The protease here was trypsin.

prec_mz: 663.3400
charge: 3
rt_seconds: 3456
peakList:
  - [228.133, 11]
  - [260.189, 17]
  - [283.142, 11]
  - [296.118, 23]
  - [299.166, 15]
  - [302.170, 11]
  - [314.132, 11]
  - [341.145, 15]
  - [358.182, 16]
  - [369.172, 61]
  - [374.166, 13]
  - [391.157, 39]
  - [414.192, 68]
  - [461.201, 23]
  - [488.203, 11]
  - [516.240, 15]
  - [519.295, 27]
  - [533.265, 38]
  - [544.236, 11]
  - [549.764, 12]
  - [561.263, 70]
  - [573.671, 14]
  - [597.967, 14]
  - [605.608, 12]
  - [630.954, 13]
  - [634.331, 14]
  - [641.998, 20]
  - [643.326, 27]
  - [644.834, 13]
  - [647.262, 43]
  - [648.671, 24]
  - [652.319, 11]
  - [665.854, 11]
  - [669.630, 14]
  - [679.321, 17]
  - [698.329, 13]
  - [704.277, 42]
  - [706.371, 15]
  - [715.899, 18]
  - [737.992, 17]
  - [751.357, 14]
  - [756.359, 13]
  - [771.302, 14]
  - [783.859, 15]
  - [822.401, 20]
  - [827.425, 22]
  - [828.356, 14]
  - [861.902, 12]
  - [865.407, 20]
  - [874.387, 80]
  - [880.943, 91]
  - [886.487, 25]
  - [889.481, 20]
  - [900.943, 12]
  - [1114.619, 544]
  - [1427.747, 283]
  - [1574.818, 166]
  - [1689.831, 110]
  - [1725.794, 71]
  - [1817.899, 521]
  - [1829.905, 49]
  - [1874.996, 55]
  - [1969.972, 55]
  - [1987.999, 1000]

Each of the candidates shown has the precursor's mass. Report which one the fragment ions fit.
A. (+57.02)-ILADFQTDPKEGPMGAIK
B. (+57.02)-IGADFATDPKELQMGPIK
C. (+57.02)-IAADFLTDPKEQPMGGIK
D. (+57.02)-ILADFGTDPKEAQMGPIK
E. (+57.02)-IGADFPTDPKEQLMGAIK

E.

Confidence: 85%
Interpreted peaks:
519.295  y5
889.481  y8
1114.619  y10
665.854  y12 2+
1427.747  y13
1574.818  y14
1689.831  y15
880.943  y16 2+
1817.899  y17
228.133  b2
299.166  b3
414.192  b4
561.263  b5
874.387  b8
900.943  y17-NH3 2+
533.265  a5
1987.999  parent
314.132  int(PTD)
391.157  int(GADF)
461.201  int(DFPT)